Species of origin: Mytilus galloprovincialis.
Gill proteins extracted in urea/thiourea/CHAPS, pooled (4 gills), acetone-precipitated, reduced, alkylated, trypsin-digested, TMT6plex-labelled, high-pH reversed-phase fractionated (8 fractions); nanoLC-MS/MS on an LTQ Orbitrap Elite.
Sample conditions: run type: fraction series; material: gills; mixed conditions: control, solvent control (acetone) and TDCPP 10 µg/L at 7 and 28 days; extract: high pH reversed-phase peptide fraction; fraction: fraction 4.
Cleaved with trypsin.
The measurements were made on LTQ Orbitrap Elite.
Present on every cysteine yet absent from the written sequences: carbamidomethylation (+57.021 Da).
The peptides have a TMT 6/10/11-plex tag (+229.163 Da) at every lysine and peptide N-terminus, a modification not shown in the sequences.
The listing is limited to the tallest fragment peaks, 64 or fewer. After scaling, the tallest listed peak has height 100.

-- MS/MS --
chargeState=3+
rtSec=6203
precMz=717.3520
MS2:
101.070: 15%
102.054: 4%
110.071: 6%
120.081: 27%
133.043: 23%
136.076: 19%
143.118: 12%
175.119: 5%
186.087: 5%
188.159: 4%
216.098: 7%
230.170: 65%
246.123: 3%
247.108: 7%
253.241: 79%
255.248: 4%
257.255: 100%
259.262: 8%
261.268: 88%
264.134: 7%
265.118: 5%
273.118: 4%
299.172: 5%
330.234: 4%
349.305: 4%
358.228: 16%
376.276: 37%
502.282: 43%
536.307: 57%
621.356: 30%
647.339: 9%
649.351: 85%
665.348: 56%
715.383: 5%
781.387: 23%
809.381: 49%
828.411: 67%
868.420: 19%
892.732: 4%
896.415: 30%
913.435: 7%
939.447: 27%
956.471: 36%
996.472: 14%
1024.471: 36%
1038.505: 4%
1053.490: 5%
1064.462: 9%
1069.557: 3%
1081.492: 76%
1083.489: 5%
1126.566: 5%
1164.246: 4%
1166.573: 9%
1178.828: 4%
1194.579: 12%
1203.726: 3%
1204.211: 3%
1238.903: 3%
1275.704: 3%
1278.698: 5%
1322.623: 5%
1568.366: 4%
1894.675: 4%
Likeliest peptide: QSGFCSQGIQYECK - 99%
Modified residues: only the fixed ones
Theoretical neutral mass: 2149.0338 Da
Precursor mass error: +0.2 ppm
Matched intensity: 69%
Backbone bonds with an ion: 12 of 13
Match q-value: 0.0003
Source protein: Fibrillin 1 (MGAL_10B036187, A0A8B6GUZ8)
Protein positions: 36-49
Protein's organism: Mytilus galloprovincialis
Precursor neutral mass: 2149.034 Da
Order not fixed by the main ion series: S2-G3
Annotation: 376.276 is y1 +K, 536.307 is y2 +C, 665.348 is y3 +E, 828.411 is y4 +Y, 956.471 is y5 +Q, 1069.557 is y6 +I, 1126.566 is y7 +G, 358.228 is b1 +Q, 502.282 is b3 +SG, 649.351 is b4 +F, 809.381 is b5 +C, 896.415 is b6 +S, 1024.471 is b7 +Q, 1081.492 is b8 +G, 1194.579 is b9 +I, 647.339 is y3-H2O, 939.447 is y5-NH3, 1064.462 is b8-NH3, 330.234 is a1, 621.356 is a4, 781.387 is a5, 868.420 is a6, 996.472 is a7, 186.087 is int(QG), 216.098 is int(SQ), 273.118 is int(SQG), 299.172 is int(QGI), 101.070 is imm. Q, 102.054 is imm. E, 120.081 is imm. F, 133.043 is imm. C(cam), 136.076 is imm. Y, 230.170 is cleaved tag